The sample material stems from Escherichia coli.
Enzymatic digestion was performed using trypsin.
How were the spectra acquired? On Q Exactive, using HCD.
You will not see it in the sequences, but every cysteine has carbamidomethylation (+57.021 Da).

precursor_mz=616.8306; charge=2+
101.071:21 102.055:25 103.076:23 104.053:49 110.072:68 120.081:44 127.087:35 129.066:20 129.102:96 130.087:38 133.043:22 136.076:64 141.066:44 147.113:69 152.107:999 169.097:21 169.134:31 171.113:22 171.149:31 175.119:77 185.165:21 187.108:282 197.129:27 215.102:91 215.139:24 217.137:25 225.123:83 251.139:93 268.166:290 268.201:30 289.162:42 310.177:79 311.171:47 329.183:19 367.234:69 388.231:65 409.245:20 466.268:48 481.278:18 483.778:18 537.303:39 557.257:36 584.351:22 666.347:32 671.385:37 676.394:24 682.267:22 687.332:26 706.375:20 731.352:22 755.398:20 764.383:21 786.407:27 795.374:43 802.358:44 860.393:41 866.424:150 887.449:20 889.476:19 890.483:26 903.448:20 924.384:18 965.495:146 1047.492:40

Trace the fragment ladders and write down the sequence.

Precursor: m/z 616.8306; charge: 2+; neutral mass: 1231.647 Da.

y ladder, starting at 19.018 for water plus a proton, read from the C-terminus:
y1 147.113: +128.095 = K
y2 310.177: +163.064 = Y
y3 409.245: +99.068 = V
y4 466.268: +57.023 = G
y5 537.303: +71.035 = A
y6 666.347: +129.044 = E
y8 866.424: +200.077 = a gap that could be A + E
y9 965.495: +99.071 = V
What is left from the last y ion to MH+: 267.16 = a gap of unknown composition

With a proton (1.007) as the starting point, the b ladder from the N-terminus reads:
b? 268.166: +267.159 = a gap of unknown composition
b? 367.234: +99.068 = V

What the steps support is <gap 267.159>V<gap 200.077>EAGVYK; they leave the rest open.

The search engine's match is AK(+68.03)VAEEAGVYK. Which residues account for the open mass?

- AK(+68.03): calculated 267.158, observed 267.159
- AE: calculated 200.080, observed 200.077
Calculated mass 1231.645 Da; observed 1231.647 Da.

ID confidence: 90%
Labelled peaks:
| m/z | ion |
|---|---|
| 102.055 | imm E |
| 129.102 | y_1-H2O |
| 130.087 | y_1-NH3 |
| 136.076 | imm Y |
| 147.113 | y_1 |
| 251.139 | b_2-NH3 |
| 268.166 | b_2 |
| 310.177 | y_2 |
| 367.234 | b_3 |
| 409.245 | y_3 |
| 466.268 | y_4 |
| 537.303 | y_5 |
| 666.347 | y_6 |
| 866.424 | y_8 |
| 965.495 | y_9 |